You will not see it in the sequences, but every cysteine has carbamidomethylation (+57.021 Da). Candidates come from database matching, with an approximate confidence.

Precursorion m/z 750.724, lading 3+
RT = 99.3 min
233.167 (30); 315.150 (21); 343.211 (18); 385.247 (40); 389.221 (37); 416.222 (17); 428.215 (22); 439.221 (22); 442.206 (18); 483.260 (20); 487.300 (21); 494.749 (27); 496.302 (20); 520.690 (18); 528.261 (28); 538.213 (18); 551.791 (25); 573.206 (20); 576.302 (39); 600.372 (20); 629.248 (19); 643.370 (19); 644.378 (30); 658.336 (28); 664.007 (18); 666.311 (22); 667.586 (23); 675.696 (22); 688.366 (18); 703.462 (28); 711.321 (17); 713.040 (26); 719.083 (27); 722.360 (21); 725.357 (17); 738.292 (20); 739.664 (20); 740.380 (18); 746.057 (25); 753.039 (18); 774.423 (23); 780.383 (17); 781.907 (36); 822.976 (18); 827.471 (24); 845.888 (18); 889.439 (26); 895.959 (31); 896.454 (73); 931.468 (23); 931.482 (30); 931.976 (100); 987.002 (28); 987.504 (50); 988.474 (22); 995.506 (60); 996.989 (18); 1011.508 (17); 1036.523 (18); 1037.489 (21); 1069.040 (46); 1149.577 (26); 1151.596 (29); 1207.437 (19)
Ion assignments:
233.167 a2
389.221 b3
428.215 QADI internal
496.302 y4
643.370 y5
664.007 y16+++
688.366 b6
725.357 y11++
774.423 y6
781.907 y12++
889.439 y7
895.959 y14++
931.468 y15++
987.002 y16-NH3++
987.504 y16-NH3++ 13C
995.506 y16++
1036.523 y8
1069.040 y17++
1149.577 y9
Shortlist:
- IFQADIIYHLFDMFIAHR	0.50
- IFQADIIYHLFDMFLAHR	0.50
Precursor neutral mass: 2249.150 Da

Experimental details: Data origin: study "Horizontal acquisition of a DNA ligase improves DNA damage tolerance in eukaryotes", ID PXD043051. The sample was prepared from Adineta vaga. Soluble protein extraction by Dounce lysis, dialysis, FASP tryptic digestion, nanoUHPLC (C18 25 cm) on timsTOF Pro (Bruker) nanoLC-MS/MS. Protease for the digest: trypsin. Instrument = timsTOF Pro.